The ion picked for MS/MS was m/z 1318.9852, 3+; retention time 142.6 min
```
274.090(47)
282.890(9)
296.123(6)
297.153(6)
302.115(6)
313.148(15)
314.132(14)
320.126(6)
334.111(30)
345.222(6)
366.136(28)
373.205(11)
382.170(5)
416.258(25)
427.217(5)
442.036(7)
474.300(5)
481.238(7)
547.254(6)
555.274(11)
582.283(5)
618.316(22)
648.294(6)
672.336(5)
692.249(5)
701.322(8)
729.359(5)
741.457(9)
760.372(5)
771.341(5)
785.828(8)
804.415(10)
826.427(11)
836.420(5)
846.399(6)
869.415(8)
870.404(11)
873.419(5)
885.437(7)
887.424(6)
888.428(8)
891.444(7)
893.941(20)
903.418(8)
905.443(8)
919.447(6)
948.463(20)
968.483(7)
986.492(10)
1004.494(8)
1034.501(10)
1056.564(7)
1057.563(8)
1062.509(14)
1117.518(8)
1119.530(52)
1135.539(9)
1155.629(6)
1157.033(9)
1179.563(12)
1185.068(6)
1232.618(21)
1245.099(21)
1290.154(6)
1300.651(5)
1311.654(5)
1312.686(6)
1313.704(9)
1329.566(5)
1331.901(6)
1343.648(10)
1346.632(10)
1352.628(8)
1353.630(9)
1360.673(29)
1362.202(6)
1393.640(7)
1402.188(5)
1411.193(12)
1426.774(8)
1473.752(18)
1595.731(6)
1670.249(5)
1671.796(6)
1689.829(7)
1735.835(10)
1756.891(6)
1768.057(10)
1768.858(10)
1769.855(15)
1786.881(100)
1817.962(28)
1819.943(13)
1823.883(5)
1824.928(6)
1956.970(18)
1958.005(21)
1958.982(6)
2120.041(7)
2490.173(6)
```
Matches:
#1 TSMINTASVVMPNTSVTTYGLPSEIQLGNGSSVSDAVAR [0.99]
Modified residues: none; Elemental formula: C166H276N46O61S2; Mass error: -0.3 ppm; Cleavages seen: 22 of 38; Neutral mass: 3953.934 Da; Stretches of unproven order: T1-M3, I4-N5, A7-V9, P12-N13, T14-T18, G20-L21, S23-E24, S32-V33, S34-D35, V37-R39
Fragment assignments:
int PSE-H2O	296.123
b3-H2O	302.115
int PNT	313.148
int PSE	314.132
b3	320.126
y3	345.222
y4	416.258
int LPSE	427.217
b5	547.254
int PSEIQ	555.274
y6	618.316
b6	648.294
b7-H2O	701.322
y8	804.415
y17-H2O^2	836.420
y18-NH3^2	885.437
b9-H2O	887.424
y9	891.444
y18^2	893.941
b9	905.443
y10	948.463
b10-H2O	986.492
b10	1004.494
y11	1062.509
b11-H2O	1117.518
y12	1119.530
b11	1135.539
y13	1232.618
y14-NH3	1343.648
b13	1346.632
y14	1360.673
y28-NH3^2	1402.188
y15	1473.752
y17	1689.829
y18-H2O	1768.858
y18-NH3	1769.855
y18	1786.881
y20	1956.970
y21	2120.041

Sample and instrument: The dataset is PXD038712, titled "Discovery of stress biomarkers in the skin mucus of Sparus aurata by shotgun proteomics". The sample was obtained from Sparus aurata. Recorded for this sample: material: skin mucus; treatment: hypoxia. The peptides come from proteins digested with trypsin. MS used: Q Exactive.